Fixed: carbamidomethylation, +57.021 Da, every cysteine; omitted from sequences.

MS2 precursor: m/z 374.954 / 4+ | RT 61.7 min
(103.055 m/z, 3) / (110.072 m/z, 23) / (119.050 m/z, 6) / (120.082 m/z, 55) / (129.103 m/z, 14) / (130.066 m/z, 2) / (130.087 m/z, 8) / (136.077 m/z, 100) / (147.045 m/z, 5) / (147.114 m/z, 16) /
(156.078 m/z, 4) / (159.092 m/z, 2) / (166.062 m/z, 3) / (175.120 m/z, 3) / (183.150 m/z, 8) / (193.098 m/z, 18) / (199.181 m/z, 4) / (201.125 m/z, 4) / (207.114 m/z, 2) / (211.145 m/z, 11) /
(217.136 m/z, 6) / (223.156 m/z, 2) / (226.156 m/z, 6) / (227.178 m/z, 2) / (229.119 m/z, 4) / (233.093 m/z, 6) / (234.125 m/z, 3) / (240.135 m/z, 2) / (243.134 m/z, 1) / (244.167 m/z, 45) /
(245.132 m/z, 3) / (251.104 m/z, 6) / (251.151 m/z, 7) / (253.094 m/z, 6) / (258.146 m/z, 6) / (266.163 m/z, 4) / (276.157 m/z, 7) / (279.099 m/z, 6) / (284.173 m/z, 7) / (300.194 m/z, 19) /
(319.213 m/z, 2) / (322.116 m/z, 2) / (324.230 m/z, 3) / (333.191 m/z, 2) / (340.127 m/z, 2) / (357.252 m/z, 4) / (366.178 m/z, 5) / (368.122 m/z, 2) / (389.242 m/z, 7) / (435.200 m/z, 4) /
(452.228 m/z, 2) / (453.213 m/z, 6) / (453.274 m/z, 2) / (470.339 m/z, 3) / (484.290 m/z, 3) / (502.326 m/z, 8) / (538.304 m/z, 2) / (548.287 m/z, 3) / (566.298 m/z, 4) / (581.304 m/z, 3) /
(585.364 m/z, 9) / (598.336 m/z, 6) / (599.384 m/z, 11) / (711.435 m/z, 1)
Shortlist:
* GYIHDSIINSLHK, probability 0.90
Mods: none | Formula: C67H105N19O20 | Calculated mass: 1495.7783 Da | Cleavages seen: 4 of 12 | Source protein: ATP-dependent RNA helicase MSS116, mitochondrial (MSS116, Q5APM7)
Annotated peaks: 147.114 (y1); 284.173 (y2); 484.290 (y4); 598.336 (y5); 129.103 (y1-18); 130.087 (y1-17); 266.163 (y2-18); 581.304 (y5-17); 193.098 (a2); 322.116 (internal-HDS-18); 340.127 (internal-HDS); 366.178 (internal-IHD); 452.228 (internal-NSLH); 453.213 (internal-IHDS); 110.072 (imm. H); 136.077 (imm. Y)

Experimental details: Sampled organism(s): Candida albicans. Conditions of this sample: material: isolated mitochondria; extract: FASP trypsin digest. Digestion: trypsin. Instrument and fragmentation method: LTQ Orbitrap Elite, HCD.